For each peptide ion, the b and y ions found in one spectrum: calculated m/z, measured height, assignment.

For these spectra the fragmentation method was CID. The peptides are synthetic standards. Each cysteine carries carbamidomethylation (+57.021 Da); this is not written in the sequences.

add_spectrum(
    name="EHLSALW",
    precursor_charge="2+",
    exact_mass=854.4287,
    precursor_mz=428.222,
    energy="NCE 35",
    peak_list={205.097: (57, "y1"), 267.109: (1, "b2"), 318.181: (6, "y2"), 380.193: (1, "b3"), 467.225: (1, "b4"), 538.262: (6, "b5"), 589.334: (2, "y5"), 651.346: (100, "b6")}
)

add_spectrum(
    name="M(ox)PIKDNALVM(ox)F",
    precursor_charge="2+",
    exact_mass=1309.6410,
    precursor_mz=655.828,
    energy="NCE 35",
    peak_list={245.095: (3, "b2"), 313.122: (42, "y2"), 358.180: (8, "b3"), 393.694: (2, "b7++"), 412.190: (21, "y3"), 450.236: (4, "b8++"), 477.242: (1, "y8++"), 486.274: (6, "b4"), 499.771: (10, "b9++"), 525.274: (9, "y4"), 533.784: (5, "y9++"), 573.288: (100, "b10++"), 582.310: (10, "y10++"), 596.311: (7, "y5"), 601.301: (12, "b5"), 710.354: (5, "y6"), 715.344: (7, "b6"), 786.381: (7, "b7"), 825.381: (5, "y7"), 899.466: (24, "b8"), 953.476: (5, "y8"), 998.534: (63, "b9"), 1066.560: (3, "y9"), 1145.569: (2, "b10")}
)

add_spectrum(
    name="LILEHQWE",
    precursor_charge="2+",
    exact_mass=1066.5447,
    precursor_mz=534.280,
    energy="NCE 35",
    peak_list={227.175: (26, "b2"), 300.132: (2, "y4++"), 334.140: (11, "y2"), 340.259: (5, "b3"), 364.654: (1, "y5++"), 421.196: (14, "y6++"), 460.753: (35, "b7++"), 462.198: (5, "y3"), 469.302: (42, "b4"), 477.738: (20, "y7++"), 599.257: (10, "y4"), 606.361: (3, "b5"), 728.300: (15, "y5"), 734.420: (14, "b6"), 841.384: (100, "y6"), 920.499: (29, "b7"), 954.468: (3, "y7")}
)

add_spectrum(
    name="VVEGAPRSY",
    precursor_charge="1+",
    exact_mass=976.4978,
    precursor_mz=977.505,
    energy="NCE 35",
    peak_list={456.245: (2, "b5"), 522.267: (10, "y4"), 593.304: (2, "y5"), 650.326: (100, "y6"), 709.399: (20, "b7"), 779.368: (6, "y7"), 796.431: (23, "b8"), 878.437: (1, "y8")}
)

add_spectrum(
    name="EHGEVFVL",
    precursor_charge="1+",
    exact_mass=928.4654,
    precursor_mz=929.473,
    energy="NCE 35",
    peak_list={378.239: (1, "y3"), 453.173: (4, "b4"), 552.241: (15, "b5"), 606.350: (1, "y5"), 663.371: (6, "y6"), 699.310: (34, "b6"), 798.378: (100, "b7"), 800.430: (4, "y7")}
)

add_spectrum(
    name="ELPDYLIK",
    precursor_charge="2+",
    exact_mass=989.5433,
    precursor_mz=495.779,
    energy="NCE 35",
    peak_list={147.113: (2, "y1"), 243.134: (5, "b2"), 260.197: (3, "y2"), 373.281: (8, "y3"), 374.716: (100, "y6++"), 536.344: (1, "y4"), 651.371: (2, "y5"), 748.424: (23, "y6")}
)

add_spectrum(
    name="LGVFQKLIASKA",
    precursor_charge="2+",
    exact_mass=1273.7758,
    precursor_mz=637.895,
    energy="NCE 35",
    peak_list={218.150: (7, "y2"), 270.181: (7, "b3"), 305.182: (10, "y3"), 376.219: (20, "y4"), 417.250: (4, "b4"), 429.774: (2, "y8++"), 450.289: (2, "b8++"), 485.808: (3, "b9++"), 489.303: (15, "y5"), 503.308: (32, "y9++"), 529.324: (4, "b10++"), 545.308: (11, "b5"), 552.842: (23, "y10++"), 581.353: (35, "y11++"), 593.371: (100, "b11++"), 602.387: (36, "y6"), 673.403: (9, "b6"), 730.482: (17, "y7"), 786.487: (19, "b7"), 858.541: (14, "y8"), 899.571: (47, "b8"), 970.608: (40, "b9"), 1005.609: (15, "y9"), 1057.641: (35, "b10")}
)